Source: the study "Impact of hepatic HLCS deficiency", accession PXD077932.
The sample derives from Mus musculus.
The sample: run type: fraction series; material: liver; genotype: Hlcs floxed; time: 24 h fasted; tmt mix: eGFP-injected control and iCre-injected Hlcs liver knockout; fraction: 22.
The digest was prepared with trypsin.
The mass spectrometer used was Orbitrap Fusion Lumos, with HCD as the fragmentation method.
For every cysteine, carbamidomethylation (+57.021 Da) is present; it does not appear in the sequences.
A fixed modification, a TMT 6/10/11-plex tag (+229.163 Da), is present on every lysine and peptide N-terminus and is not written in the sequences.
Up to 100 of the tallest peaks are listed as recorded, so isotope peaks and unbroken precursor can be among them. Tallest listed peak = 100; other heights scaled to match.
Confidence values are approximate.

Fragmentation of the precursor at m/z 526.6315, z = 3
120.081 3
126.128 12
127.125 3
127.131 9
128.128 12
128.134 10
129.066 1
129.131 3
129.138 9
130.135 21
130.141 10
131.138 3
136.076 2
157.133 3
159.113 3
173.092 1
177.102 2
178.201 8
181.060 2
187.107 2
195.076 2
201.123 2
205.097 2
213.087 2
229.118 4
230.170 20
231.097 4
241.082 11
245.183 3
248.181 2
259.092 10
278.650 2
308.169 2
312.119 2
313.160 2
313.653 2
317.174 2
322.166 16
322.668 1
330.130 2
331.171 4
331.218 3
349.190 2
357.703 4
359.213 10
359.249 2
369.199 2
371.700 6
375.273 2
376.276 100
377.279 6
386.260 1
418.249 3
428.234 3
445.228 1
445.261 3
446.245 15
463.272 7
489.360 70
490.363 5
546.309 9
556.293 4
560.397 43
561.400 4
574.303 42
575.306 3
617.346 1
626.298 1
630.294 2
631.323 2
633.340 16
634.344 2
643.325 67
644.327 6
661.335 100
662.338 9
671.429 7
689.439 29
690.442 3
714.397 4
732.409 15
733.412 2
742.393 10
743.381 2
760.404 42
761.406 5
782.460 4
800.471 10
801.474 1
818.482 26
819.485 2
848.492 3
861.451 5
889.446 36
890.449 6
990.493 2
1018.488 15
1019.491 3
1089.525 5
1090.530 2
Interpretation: ESQSVEEALK [0.99]
Mods: only the fixed ones | Monoisotopic mass: 1576.8714 Da | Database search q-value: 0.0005 | Order not shown by the fragments: none
Peak annotations:
| m/z | ion |
|---|---|
| 126.13 | tag reporter |
| 127.13 | tag reporter |
| 127.13 | tag reporter |
| 128.13 | tag reporter |
| 128.13 | tag reporter |
| 129.13 | tag reporter |
| 129.14 | tag reporter |
| 130.14 | tag reporter |
| 130.14 | tag reporter |
| 131.14 | tag reporter |
| 159.11 | int(SV-CO) |
| 187.11 | int(SV) |
| 201.12 | int(VE-CO) |
| 229.12 | int(VE) |
| 230.17 | tag ion |
| 231.10 | int(EE-CO) |
| 241.08 | int(EE-H2O) |
| 245.18 | y2++ |
| 259.09 | int(EE) |
| 312.12 | int(EEA-H2O) |
| 330.13 | int(EEA) |
| 331.22 | a1+ |
| 359.21 | b1+ |
| 359.25 | y1-NH3+ |
| 376.28 | y1+ |
| 377.28 | y1+ 13C |
| 418.25 | a2+ |
| 428.23 | b2-H2O+ |
| 446.25 | b2+ |
| 489.36 | y2+ |
| 490.36 | y2+ 13C |
| 546.31 | a3+ |
| 556.29 | b3-H2O+ |
| 560.40 | y3+ |
| 561.40 | y3+ 13C |
| 574.30 | b3+ |
| 575.31 | b3+ 13C |
| 633.34 | a4+ |
| 634.34 | a4+ 13C |
| 643.33 | b4-H2O+ |
| 644.33 | b4-H2O+ 13C |
| 661.34 | b4+ |
| 662.34 | b4+ 13C |
| 671.43 | y4-H2O+ |
| 689.44 | y4+ |
| 690.44 | y4+ 13C |
| 732.41 | a5+ |
| 733.41 | a5+ 13C |
| 742.39 | b5-H2O+ |
| 743.38 | b5-NH3+ |
| 760.40 | b5+ |
| 761.41 | b5+ 13C |
| 800.47 | y5-H2O+ |
| 801.47 | y5-H2O+ 13C |
| 818.48 | y5+ |
| 819.49 | y5+ 13C |
| 861.45 | a6+ |
| 889.45 | b6+ |
| 890.45 | b6+ 13C |
| 990.49 | a7+ |
| 1018.49 | b7+ |
| 1019.49 | b7+ 13C |
| 1089.53 | b8+ |
| 1090.53 | b8+ 13C |